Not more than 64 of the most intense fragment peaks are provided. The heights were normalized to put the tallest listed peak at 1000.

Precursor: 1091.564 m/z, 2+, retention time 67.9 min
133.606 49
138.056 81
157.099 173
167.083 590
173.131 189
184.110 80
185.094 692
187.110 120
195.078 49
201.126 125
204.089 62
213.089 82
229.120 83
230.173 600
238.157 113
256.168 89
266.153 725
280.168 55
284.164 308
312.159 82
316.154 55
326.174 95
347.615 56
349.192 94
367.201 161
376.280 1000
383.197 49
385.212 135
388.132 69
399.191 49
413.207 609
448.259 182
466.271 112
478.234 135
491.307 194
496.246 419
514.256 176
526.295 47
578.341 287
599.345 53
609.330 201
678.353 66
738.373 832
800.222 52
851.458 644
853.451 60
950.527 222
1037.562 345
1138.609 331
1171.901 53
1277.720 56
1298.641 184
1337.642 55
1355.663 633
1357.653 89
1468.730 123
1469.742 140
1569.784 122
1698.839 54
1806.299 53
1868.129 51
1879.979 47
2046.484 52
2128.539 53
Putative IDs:
  SLPSVETLGC(cam)TSVIC(cam)SDK(tmt) | almost certain, 99%
Modifications: carbamidomethylation on C10, carbamidomethylation on C15 and a TMT 6/10/11-plex tag on K18; Formula: C88[13C]4H157N22[15N]O33S2; Bonds covered: 14 of 17
Matched peaks: 376.280 [y1], 491.307 [y2], 578.341 [y3], 738.373 [y4], 851.458 [y5], 950.527 [y6], 1037.562 [y7], 1138.609 [y8], 1298.641 [y9], 1355.663 [y10], 1569.784 [y12], 1698.839 [y13], 201.126 [b2], 385.212 [b4], 1337.642 [y10-H2O], 280.168 [b3-H2O], 367.201 [b4-H2O], 466.271 [b5-H2O], 173.131 [a2], 157.099 [int. PS-CO], 167.083 [int. PS-H2O], 185.094 [int. PS], 187.110 [int. SV], 229.120 [int. VE], 266.153 [int. PSV-H2O], 284.164 [int. PSV], 316.154 [int. SVE], 413.207 [int. PSVE], 514.256 [int. PSVET], 230.173 [intact tag]

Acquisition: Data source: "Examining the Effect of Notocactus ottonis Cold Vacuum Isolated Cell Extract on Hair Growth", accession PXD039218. Recorded for this sample: organism: Mus musculus; material: skin; treatment: vehicle (propylene glycol, ethanol, water); time: 1 week; fraction: 4. The digestion used trypsin. MS/MS on Q Exactive, fragmentation by HCD.